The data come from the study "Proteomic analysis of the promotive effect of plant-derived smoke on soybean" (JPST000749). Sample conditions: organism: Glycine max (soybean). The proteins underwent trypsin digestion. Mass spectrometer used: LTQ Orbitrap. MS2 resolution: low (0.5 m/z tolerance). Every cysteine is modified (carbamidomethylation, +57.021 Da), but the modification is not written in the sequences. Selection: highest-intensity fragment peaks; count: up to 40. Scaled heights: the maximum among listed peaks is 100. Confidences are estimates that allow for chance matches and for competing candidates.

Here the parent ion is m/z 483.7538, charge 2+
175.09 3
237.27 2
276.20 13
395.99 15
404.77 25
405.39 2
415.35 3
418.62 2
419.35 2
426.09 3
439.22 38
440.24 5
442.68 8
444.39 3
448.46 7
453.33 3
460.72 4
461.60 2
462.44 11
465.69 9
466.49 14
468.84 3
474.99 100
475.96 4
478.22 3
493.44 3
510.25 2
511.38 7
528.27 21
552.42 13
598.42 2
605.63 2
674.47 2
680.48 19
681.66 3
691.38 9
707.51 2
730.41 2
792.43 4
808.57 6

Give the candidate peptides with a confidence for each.
ASQQIYTR, probability 99%

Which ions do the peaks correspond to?
175.09 = y1, 276.20 = y2, 439.22 = y3, 552.42 = y4, 680.48 = y5, 808.57 = y6, 404.77 = y6^2, 448.46 = y7^2, 415.35 = b4, 528.27 = b5, 691.38 = b6, 792.43 = b7, 395.99 = y6-18^2, 510.25 = b5-18, 511.38 = b5-17, 474.99 = prec-18^2, 440.24 = y3 isotope, 681.66 = y5 isotope

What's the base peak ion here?
m/z 474.99 is identified as prec-18^2, representing the whole peptide after loss of water.

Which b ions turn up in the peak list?
b4, b5, b6 and b7.